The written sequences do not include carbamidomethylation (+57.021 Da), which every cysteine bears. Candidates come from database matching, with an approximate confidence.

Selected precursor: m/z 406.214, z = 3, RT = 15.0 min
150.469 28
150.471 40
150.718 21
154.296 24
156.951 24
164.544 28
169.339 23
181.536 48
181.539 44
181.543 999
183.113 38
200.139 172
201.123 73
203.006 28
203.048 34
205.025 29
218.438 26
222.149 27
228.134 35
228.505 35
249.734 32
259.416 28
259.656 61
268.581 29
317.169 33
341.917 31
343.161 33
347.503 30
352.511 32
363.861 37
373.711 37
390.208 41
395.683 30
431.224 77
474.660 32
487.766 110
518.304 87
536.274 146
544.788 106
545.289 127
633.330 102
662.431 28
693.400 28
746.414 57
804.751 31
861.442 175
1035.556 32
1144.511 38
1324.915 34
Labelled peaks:
518.304 y4+
259.656 y4++
633.330 y5+ +D
317.169 y5++
746.414 y6+ +L
373.711 y6++
861.442 y7+ +D
431.224 y7++
487.766 y8++ +I
544.788 y9++ +N
536.274 y9-NH3++
343.161 int NID
545.289 y9++ 13C
Assignment: GANIDLDSQRK (0.99)
PTMs: none; Theoretical neutral mass: 1215.6208 Da; Source protein: 26S proteasome regulatory subunit 6A (PSMC3, P17980); Protein positions: 108-118; Protein's organism: Homo sapiens; Cleavage: one end was not made by the enzyme; Residues the ladder does not order: G1-A2, S8-K11

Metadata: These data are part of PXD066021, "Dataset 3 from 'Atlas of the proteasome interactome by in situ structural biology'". Sample organism: Homo sapiens. SDA in situ photo-crosslinking, streptavidin pulldown of RPN11-tagged proteasomes, TEV elution, digestion, peptide SEC then SCX fractionation, Orbitrap Eclipse with FAIMS and BoxCar acquisition. Digestion: trypsin. Acquisition instrument: Orbitrap Eclipse.